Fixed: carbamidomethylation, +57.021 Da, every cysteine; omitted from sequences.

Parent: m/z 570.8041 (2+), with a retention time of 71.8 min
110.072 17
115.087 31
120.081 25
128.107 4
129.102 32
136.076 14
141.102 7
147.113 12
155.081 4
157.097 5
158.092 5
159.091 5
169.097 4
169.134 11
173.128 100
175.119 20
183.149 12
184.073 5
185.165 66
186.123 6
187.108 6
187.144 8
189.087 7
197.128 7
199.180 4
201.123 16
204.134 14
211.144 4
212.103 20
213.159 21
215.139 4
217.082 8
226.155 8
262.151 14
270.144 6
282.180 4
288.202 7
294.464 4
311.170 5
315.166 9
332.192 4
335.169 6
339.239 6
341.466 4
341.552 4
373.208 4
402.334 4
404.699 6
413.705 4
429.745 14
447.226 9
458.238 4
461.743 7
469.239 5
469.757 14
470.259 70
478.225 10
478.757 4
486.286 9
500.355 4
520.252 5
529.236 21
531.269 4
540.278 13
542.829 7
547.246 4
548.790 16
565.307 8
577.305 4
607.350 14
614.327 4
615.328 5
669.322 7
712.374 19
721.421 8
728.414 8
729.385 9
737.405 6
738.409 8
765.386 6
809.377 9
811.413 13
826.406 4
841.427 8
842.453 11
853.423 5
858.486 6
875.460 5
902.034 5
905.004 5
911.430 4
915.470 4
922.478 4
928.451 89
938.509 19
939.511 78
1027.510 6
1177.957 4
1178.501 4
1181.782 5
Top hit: LVSEFNYIR (0.99)
Mods: none
Molecular formula: C53H81N13O15
Precursor error: -3.4 ppm
Bonds covered: 7 of 8
Source protein: V-type proton ATPase subunit (A0A0F7SYP6)
Protein positions: 75-83
Protein's organism: Phaffia rhodozyma
Measured neutral mass: 1139.594 Da
Stretches of unproven order: N6-Y7
Fragment annotation: [(120.081, "imm F"), (136.076, "imm Y"), (158.092, "y(1)-NH3"), (175.119, "y(1)"), (185.165, "a(2)"), (213.159, "b(2)"), (282.180, "b(3)-H2O"), (288.202, "y(2)"), (565.307, "y(4)"), (712.374, "y(5)"), (841.427, "y(6)"), (911.430, "y(7)-NH3"), (928.451, "y(7)"), (1027.510, "y(8)")]

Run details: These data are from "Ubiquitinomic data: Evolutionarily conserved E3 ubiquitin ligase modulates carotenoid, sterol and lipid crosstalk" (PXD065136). Sample from Phaffia rhodozyma. Protease: trypsin. Instrument used: Q Exactive HF-X. Fragmentation used: HCD.